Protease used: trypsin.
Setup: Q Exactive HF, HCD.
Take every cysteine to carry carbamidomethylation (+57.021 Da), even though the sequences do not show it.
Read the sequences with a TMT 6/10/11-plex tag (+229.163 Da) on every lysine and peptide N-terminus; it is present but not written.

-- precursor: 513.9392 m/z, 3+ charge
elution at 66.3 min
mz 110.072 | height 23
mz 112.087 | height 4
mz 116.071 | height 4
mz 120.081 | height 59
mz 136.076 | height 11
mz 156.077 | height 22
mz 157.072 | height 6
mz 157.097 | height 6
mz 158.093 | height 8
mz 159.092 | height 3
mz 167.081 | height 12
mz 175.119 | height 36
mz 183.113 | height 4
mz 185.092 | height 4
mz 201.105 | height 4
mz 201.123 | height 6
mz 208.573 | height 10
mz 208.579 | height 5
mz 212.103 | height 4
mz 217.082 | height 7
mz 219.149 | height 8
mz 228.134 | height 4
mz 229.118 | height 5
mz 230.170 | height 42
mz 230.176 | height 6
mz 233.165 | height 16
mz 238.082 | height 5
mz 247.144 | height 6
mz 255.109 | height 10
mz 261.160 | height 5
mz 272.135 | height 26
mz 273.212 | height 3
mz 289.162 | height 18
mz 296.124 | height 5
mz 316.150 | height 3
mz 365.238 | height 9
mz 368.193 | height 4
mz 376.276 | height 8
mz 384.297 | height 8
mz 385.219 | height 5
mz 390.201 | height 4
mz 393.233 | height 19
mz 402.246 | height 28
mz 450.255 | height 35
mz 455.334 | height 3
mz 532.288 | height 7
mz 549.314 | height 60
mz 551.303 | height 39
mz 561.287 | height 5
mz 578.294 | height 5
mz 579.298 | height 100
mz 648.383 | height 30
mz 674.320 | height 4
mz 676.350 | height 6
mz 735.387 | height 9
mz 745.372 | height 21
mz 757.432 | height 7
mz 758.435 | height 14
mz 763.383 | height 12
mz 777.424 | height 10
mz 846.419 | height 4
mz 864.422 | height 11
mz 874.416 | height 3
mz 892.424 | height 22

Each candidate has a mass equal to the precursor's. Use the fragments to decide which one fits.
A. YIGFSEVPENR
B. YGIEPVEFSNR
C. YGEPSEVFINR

Candidate C.

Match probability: 99%
Annotated peaks:
y1	175.119
y2	289.162
y3	402.246
y4	549.314
y5	648.383
y6	777.424
b1	393.233
b2	450.255
b3	579.298
b4	676.350
b5	763.383
b6	892.424
y1-17	158.093
y2-17	272.135
y3-17	385.219
y4-17	532.288
b3-18	561.287
b5-18	745.372
b6-18	874.416
a1	365.238
a3	551.303
a5	735.387
PS-28 internal	157.097
PS-18 internal	167.081
PS internal	185.092
EV-28 internal	201.123
SE internal	217.082
VF-28 internal	219.149
IN internal	228.134
EV internal	229.118
FI-28 internal	233.165
VF internal	247.144
FI internal	261.160
SEV internal	316.150
immonium R-17	112.087
immonium F	120.081
immonium Y	136.076
tag ion	230.170